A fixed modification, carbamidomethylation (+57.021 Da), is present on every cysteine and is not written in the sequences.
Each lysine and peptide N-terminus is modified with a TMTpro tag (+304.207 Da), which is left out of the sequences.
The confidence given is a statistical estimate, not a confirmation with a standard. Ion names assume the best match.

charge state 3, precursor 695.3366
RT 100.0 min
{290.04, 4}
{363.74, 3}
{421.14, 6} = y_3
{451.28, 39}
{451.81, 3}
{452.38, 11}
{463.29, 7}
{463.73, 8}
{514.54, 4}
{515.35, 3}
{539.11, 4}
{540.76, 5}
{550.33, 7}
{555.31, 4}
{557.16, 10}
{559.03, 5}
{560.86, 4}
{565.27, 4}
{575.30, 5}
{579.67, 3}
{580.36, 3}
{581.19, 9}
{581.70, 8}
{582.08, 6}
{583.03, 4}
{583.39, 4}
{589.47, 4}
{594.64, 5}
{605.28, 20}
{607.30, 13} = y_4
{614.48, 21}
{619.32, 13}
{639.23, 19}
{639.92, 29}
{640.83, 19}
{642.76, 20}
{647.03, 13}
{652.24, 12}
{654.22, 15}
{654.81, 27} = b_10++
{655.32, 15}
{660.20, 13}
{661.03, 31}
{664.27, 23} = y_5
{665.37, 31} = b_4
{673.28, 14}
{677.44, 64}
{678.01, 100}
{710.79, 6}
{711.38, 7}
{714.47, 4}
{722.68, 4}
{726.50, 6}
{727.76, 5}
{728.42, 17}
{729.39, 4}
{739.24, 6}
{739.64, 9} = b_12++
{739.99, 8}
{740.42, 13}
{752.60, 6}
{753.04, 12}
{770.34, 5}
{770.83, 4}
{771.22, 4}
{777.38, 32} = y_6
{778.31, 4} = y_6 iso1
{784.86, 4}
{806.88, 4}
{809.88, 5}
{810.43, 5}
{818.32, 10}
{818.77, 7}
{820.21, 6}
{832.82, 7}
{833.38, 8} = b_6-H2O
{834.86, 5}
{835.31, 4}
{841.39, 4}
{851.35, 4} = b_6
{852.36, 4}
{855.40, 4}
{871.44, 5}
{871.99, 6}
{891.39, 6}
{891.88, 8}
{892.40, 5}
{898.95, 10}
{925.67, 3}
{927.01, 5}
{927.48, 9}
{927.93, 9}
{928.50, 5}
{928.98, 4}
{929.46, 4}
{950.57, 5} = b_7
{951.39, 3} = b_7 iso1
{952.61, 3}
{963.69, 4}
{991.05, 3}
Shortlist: {"TDGSDAVEEVIGWMDR": "90%"}
Modified residues: only the fixed ones | Precursor mass error: +1.3 ppm | Share of listed intensity explained: 16% | Bond coverage: 7 of 15 | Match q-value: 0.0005

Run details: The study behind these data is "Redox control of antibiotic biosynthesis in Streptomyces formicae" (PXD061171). Sample origin: Streptomyces formicae. Sample conditions: material: whole-cell biomass; medium: SFM agar; time: 5 days growth. Enzyme: trypsin. Fragment spectra were generated by CID and measured on Orbitrap Eclipse. Fragment masses are of low resolution, good to about 0.5 m/z.